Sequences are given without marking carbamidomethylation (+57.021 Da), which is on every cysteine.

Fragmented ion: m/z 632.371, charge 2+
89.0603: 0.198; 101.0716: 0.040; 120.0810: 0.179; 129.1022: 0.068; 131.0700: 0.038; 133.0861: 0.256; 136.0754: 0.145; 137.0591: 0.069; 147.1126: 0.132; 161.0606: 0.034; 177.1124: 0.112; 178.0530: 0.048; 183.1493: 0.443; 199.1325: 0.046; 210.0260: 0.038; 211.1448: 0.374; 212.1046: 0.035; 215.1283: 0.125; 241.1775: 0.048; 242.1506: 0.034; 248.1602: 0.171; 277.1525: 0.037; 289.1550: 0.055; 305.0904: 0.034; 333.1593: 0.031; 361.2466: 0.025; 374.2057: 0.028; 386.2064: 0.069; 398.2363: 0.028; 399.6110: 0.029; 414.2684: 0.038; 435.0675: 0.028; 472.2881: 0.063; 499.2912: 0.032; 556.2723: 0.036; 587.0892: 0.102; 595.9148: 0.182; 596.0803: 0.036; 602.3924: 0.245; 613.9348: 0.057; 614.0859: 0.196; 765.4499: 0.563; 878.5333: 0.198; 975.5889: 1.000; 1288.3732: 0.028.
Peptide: (fo)-FLPLYGLAITK
How sure: 0.85
Not ruled out: anything else, probability 0.15
Intensity explained: 66%; Backbone bonds with an ion: 7 of 10; Observed mass: 1262.727 Da; Residues whose order the peaks leave open: F1-L2, G6-A8
What each peak is:
- 147.1126: y(1)
- 248.1602: y(2)
- 361.2466: y(3)
- 602.3924: y(6)
- 765.4499: y(7)
- 878.5333: y(8)
- 975.5889: y(9)
- 289.1550: b(2)
- 386.2064: b(3)
- 499.2912: b(4)
- 129.1022: y(1)-H2O
- 414.2684: y(4)-H2O
- 183.1493: int. LP-CO
- 211.1448: int. LP
- 242.1506: int. GLA
- 277.1525: int. LY
- 374.2057: int. PLY
- 120.0810: F immonium
- 136.0754: Y immonium

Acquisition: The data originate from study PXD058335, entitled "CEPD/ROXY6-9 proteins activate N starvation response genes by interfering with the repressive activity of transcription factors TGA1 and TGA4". Material from Arabidopsis thaliana was analysed. Roots labeled with 150 µM biotin for 1 h; streptavidin bead enrichment of biotinylated proteins, SDS-PAGE in-gel trypsin digest, C18 StageTip cleanup; nanoLC-MS/MS on Q Exactive HF, DDA top10 HCD. The sample: strain: Col-0; material: root; treatment: biotin 150 µM, 1 h; extract: streptavidin pull-down of biotinylated proteins. The digest was prepared with trypsin. The instrument used was Q Exactive HF. The software merged each recognised isotope cluster into one peak at charge 1.